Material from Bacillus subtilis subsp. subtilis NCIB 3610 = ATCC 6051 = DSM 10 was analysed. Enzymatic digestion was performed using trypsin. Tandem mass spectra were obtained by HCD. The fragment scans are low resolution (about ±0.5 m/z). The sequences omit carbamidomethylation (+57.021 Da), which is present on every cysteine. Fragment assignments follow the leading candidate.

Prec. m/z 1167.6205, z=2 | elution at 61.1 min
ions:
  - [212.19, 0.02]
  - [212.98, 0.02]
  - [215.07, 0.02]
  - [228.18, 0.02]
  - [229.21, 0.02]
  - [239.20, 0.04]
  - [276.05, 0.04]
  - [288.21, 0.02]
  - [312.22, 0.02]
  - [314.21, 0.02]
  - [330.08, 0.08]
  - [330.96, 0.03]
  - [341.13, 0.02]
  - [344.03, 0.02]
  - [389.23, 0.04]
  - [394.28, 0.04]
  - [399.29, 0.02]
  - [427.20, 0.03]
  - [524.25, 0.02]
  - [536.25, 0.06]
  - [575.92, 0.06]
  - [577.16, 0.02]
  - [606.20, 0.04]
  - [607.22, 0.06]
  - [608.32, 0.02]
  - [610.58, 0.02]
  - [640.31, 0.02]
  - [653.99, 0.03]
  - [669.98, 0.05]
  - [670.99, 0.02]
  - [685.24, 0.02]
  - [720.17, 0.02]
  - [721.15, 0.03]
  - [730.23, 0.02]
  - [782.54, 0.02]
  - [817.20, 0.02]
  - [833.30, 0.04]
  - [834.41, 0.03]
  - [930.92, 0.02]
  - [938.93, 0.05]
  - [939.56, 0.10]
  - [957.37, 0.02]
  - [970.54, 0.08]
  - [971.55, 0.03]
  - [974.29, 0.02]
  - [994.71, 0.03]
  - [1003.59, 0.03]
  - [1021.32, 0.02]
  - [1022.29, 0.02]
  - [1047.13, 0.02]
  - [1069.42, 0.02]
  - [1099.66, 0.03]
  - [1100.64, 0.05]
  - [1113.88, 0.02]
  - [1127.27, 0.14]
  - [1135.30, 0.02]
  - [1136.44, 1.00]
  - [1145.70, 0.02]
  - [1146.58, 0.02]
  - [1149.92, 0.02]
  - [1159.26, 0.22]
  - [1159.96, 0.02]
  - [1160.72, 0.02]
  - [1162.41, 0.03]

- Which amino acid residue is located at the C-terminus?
  That is arginine (R).

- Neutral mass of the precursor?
  The expression (m/z − 1.00728) × 2 evaluates to 2333.226 Da.

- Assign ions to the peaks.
  389.23 [y3] | 536.25 [y4] | 607.22 [y5] | 970.54 [y8] | 1099.66 [y9] | 938.93 [y16^2] | 330.08 [b3] | 1021.32 [b9] | 312.22 [b3-H2O] | 608.32 [y5 M+1] | 971.55 [y8 M+1] | 1022.29 [b9 M+1]

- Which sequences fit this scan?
  [Gln->pyro-Glu]-QAM[Oxidation]KPDTIHTLEHLLAFTIR
Est. probability: 99%